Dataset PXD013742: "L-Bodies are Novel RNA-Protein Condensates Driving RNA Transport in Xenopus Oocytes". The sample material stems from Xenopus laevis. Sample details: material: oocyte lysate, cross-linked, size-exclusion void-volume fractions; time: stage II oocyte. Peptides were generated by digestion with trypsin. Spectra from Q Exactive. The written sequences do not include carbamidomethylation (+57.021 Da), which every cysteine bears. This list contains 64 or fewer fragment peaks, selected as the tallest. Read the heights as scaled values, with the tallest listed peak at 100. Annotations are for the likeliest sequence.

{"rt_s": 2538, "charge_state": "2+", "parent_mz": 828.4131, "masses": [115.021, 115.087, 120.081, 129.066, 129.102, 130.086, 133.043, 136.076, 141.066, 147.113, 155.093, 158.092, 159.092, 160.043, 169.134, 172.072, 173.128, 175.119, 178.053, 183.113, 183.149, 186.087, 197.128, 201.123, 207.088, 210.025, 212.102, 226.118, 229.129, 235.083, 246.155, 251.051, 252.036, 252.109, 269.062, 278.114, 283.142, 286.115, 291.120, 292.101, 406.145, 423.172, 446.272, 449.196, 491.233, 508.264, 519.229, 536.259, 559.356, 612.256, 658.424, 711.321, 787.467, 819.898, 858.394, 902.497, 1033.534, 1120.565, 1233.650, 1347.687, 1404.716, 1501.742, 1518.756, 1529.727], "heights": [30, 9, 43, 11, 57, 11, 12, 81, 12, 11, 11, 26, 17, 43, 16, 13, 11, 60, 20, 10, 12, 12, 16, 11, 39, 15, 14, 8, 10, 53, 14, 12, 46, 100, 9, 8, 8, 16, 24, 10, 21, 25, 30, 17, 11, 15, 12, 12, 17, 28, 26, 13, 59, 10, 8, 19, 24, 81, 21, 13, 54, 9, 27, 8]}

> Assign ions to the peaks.
175.119 y1 +R; 246.155 y2 +A; 446.272 y4 +SI; 559.356 y5 +I; 658.424 y6 +V; 787.467 y7 +E; 902.497 y8 +D; 1033.534 y9 +M; 1120.565 y10 +S; 1233.650 y11 +I; 1347.687 y12 +N; 1404.716 y13 +G; 1518.756 y14 +N; 252.109 b2 +HN; 423.172 b4 +GN; 536.259 b5 +I; 158.092 y1-NH3; 229.129 y2-NH3; 508.264 y9-H2O++; 1501.742 y14-NH3; 235.083 b2-NH3; 291.120 b3-H2O; 292.101 b3-NH3; 406.145 b4-NH3; 519.229 b5-NH3; 819.898 parent-NH3++; 172.072 internal-NG; 173.128 internal-IS-CO; 183.113 internal-IS-H2O; 201.123 internal-IS; 286.115 internal-NGN

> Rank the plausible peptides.
HNGNISMDEVISIAR, probability 99%